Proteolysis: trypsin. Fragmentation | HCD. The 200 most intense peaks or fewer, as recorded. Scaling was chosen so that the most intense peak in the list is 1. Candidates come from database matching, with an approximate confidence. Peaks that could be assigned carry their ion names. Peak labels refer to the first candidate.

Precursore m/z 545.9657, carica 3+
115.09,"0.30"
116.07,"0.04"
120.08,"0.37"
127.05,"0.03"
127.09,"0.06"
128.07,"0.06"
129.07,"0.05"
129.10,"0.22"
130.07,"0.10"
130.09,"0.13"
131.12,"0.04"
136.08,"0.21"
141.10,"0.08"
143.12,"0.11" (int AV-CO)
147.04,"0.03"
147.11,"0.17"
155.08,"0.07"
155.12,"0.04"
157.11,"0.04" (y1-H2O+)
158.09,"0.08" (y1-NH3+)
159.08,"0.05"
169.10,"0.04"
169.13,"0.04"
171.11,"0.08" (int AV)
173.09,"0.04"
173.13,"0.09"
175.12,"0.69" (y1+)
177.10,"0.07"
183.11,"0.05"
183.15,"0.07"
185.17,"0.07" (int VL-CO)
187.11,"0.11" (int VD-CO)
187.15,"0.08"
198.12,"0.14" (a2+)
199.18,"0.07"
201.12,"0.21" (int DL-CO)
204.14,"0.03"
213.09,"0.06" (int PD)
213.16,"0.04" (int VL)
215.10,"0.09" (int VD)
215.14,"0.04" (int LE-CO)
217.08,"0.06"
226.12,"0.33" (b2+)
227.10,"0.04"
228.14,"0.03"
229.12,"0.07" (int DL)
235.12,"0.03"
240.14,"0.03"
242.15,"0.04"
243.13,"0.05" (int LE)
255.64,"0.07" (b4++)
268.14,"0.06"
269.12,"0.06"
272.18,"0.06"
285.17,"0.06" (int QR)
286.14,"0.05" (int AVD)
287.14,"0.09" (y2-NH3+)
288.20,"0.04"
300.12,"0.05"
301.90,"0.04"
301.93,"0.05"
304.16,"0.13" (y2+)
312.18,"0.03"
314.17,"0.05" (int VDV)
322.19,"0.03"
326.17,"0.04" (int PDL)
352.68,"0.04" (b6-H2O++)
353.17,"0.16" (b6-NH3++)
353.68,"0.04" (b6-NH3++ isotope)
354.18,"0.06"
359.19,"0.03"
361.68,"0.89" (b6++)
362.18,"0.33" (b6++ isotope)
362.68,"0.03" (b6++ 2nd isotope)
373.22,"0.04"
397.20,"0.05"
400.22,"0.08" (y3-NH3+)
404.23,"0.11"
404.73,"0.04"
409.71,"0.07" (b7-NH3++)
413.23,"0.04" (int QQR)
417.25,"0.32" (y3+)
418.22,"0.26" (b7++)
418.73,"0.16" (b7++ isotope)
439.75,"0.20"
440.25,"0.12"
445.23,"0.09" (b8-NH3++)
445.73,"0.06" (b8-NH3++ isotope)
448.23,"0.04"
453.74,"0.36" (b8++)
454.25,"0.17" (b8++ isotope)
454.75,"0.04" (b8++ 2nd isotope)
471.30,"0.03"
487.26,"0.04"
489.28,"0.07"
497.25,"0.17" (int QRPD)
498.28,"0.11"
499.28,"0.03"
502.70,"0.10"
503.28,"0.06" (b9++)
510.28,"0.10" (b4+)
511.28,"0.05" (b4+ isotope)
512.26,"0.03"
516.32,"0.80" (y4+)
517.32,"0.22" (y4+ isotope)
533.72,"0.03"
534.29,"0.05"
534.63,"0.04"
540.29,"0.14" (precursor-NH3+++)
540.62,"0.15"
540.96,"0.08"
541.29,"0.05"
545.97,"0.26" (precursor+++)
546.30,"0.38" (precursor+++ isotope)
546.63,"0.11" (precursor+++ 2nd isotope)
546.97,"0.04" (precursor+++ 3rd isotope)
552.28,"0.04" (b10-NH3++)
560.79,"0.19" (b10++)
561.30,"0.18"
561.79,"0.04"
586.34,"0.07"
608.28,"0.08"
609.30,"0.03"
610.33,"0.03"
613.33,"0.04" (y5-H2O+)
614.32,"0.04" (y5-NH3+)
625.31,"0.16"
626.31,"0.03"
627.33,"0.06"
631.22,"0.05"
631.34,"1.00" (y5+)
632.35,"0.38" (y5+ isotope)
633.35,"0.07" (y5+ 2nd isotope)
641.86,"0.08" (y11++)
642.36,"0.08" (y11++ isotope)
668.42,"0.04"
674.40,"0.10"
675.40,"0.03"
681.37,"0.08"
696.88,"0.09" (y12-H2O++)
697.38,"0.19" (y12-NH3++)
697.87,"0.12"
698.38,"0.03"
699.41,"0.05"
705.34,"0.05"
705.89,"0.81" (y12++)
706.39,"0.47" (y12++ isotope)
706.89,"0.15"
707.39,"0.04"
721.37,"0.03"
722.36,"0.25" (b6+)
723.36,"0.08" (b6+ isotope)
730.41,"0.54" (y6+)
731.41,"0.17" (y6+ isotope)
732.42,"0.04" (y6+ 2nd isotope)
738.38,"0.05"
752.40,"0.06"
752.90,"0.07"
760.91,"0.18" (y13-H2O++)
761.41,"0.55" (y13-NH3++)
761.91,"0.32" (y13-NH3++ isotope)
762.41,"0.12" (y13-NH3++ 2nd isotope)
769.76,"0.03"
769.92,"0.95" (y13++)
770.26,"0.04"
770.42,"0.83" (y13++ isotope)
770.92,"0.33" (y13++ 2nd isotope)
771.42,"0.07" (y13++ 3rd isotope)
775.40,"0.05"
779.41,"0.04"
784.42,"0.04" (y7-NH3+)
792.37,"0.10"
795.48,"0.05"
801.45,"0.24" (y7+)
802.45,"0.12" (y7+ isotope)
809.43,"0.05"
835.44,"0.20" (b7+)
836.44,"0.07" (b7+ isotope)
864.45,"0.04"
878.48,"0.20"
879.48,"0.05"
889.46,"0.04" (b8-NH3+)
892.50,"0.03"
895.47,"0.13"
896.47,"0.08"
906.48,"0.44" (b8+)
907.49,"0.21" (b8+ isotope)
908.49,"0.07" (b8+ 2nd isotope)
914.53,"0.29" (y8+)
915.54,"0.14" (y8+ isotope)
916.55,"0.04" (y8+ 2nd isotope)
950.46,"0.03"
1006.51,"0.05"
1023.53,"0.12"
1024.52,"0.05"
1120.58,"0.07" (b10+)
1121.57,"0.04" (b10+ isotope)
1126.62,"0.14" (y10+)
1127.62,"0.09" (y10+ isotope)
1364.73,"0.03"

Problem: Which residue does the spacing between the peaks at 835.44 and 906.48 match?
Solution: The spacing of 71.04 matches alanine (A), whose residue mass is 71.04.

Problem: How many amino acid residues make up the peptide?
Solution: 14 residues long.

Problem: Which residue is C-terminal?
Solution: R = arginine.

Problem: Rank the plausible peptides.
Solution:
* PQQRPDLAVDVLER, firm

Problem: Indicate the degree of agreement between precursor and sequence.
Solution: Compared with the calculated m/z (545.9653), the error amounts to +0.8 ppm.

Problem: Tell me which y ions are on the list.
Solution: y1, y2, y3, y4, y5, y6, y7, y8, y10, y11, y12 and y13.

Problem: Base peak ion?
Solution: m/z 631.34, ion y5+, the last 5 residues (DVLER), charge 1+.